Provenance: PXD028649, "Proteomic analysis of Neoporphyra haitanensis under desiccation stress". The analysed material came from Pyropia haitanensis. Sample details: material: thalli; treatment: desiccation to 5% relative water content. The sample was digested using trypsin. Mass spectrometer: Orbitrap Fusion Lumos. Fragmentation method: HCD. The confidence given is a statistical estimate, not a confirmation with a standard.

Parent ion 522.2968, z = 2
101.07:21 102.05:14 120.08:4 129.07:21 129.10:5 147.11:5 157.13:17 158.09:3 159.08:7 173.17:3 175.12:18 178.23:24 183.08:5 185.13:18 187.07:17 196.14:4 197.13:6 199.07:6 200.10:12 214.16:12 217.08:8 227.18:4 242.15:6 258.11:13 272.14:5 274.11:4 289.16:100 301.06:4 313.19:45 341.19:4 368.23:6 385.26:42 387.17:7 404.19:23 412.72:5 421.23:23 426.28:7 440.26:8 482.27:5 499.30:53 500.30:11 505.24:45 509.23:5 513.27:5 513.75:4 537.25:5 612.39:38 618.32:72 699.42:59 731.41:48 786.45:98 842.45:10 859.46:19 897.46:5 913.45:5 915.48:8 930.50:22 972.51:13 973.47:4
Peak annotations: 175.12 y1+ +R, 289.16 y2+ +N, 404.19 y3+ +D, 505.24 y4+ +T, 618.32 y5+ +L, 731.41 y6+ +I, 859.46 y7+ +Q, 930.50 y8+ +A, 185.13 b2+ +IA, 313.19 b3+ +Q, 426.28 b4+ +I, 158.09 y1-NH3+, 272.14 y2-NH3+, 387.17 y3-NH3+, 842.45 y7-NH3+, 421.23 y7-H2O++, 157.13 a2+, 199.07 TD-H2O internal, 200.10 AQ internal, 214.16 QI-CO internal, 217.08 TD internal, 227.18 IL internal, 242.15 QI internal, 101.07 imm(Q)
Possible identities:
1. IAQILTDNR | 99%
Calculated mass: 1042.5771 Da; Mass error: +1.9 ppm; Matched intensity: 51%; Backbone bonds with an ion: 8 of 8; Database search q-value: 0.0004; Observed mass: 1042.579 Da; Order not fixed by the main ion series: none
Further peaks fit a co-eluting peptide: AGESSINPLR, charge 2, m/z 522.28; its peaks: 129.07 b2+, 258.11 b3+, 385.26 y3+, 499.30 y4+, 612.39 y5+, 699.42 y6+, 786.45 y7+, 915.48 y8+, 972.51 y9+